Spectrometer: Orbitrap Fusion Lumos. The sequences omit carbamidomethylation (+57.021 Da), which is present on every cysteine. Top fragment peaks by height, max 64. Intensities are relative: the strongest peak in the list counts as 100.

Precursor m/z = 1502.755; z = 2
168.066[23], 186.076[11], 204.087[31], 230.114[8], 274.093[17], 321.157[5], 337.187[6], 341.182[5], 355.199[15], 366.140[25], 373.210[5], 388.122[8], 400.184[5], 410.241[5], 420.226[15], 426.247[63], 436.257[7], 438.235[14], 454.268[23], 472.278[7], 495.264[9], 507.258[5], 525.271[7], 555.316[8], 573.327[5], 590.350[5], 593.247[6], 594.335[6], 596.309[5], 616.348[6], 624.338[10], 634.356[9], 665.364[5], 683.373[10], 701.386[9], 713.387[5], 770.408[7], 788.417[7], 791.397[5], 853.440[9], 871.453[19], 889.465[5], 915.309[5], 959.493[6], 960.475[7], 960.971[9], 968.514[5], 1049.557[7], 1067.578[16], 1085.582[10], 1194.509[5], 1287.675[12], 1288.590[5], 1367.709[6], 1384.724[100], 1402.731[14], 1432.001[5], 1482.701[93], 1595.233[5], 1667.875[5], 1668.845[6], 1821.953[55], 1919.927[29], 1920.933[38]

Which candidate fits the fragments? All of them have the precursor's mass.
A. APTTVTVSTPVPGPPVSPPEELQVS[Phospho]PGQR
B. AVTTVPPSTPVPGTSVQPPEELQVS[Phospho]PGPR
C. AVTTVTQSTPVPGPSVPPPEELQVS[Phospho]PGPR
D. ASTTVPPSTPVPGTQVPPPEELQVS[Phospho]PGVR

AVTTVTQSTPVPGPSVPPPEELQVS[Phospho]PGPR, candidate C. The counts of b and y ions that match are 1 for A, 5 for B, 14 for C and 0 for D.

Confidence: almost certain, 99%
Ion assignments: 1384.724 y13-H3PO4+, 1482.701 y13+, 426.247 y4+, 1821.953 y18-H3PO4+, 1920.933 y18+ M+1, 1919.927 y18+, 454.268 b5-H2O+, 871.453 b9-H2O+, 1067.578 b11-H2O+, 355.199 b4-H2O+, 438.235 internal-PGPSV, 1287.675 y12-H3PO4+, 1085.582 b11+, 683.373 b7-H2O+, 495.264 y5-H3PO4+, 701.386 b7+, 960.971 y18++ M+1, 555.316 b6-H2O+, 230.114 internal-TQ, 788.417 b8+, 770.408 b8-H2O+, 472.278 b5+, 960.475 y18++, 593.247 y5+, 594.335 y6-H3PO4+, 373.210 b4+, 889.465 b9+, 791.397 y14++, 1288.590 y11+, 968.514 b10-H2O+, 341.182 internal-GPSV, 573.327 b6+, 1667.875 y16-H3PO4+